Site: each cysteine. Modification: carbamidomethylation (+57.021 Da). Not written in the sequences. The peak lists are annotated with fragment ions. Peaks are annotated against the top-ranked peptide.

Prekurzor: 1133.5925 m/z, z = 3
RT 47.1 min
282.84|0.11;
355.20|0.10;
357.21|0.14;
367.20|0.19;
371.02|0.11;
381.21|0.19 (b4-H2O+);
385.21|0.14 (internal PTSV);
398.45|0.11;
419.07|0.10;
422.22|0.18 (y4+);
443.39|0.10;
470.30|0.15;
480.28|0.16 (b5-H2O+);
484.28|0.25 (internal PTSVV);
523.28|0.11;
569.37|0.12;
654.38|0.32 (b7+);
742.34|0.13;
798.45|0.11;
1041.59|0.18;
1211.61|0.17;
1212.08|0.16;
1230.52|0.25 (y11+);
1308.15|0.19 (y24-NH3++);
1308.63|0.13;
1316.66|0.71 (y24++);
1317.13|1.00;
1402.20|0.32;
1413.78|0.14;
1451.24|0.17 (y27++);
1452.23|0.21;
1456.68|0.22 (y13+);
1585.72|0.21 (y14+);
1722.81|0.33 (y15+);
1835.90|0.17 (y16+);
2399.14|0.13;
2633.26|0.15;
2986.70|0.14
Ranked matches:
1) IPTSVVGIPLTGSNNLIHELIETCVGFDSSTK 0.90
Theoretical neutral mass: 3397.7439 Da
Error: +3.5 ppm
Matched intensity: 45%
Cleavages seen: 9 of 31

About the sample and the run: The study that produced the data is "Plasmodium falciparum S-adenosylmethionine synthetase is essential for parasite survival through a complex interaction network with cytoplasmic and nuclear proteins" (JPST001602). Recorded for this sample: organism: Plasmodium falciparum; strain: NF54; extract: streptavidin pull-down of biotinylated proteins; method: nanoLC-MS/MS Orbitrap Exploris 480 DDA positive mode. Protease: trypsin. Peptide fragmentation: HCD.